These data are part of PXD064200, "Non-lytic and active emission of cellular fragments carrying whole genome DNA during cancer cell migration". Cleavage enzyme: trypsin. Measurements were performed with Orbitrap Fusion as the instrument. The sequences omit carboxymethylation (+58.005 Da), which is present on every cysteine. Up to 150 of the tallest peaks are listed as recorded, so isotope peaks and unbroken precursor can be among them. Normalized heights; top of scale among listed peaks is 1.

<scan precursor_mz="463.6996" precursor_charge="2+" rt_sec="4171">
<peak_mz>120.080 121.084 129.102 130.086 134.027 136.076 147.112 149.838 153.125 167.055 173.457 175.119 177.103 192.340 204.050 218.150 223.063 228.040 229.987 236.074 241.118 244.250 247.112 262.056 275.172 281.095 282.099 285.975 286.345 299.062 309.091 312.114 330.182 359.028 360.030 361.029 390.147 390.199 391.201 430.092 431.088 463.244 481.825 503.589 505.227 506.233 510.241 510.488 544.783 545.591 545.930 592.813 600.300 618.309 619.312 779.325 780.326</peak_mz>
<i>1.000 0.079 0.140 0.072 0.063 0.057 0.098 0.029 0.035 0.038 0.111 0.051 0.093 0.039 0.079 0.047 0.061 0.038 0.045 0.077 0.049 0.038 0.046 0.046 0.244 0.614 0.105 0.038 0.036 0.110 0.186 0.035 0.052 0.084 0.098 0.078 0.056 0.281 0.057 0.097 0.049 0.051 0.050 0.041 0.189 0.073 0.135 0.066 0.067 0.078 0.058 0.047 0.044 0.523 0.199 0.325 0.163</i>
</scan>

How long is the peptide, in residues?
Length: 8 residues.

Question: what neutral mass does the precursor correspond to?
It comes to 925.385 Da, via (m/z − 1.00728) × 2.

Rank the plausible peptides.
FCLDN[Deamidated]GAK [high, 99%]

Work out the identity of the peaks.
Imm-F at 120.080, Imm-F iso1 at 121.084, y1-H2O at 129.102, y1-NH3 at 130.086, y1 at 147.112, y2 at 218.150, y3 at 275.172, a2 at 281.095, a2 iso1 at 282.099, b2 at 309.091, y4 at 390.199, y4 iso1 at 391.201, y5 at 505.227, y5 iso1 at 506.233, y6-H2O at 600.300, y6 at 618.309, y6 iso1 at 619.312, y7 at 779.325, y7 iso1 at 780.326

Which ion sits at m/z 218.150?
The signal at m/z 218.150 corresponds to y2, namely the last 2 residues (AK), charge 1+.

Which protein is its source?
Phosphoglycerate kinase 1 (Pgk1, P09411), residues 49 to 56.

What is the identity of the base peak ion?
At m/z 120.080 the ion is Imm-F, which denotes the immonium ion of phenylalanine.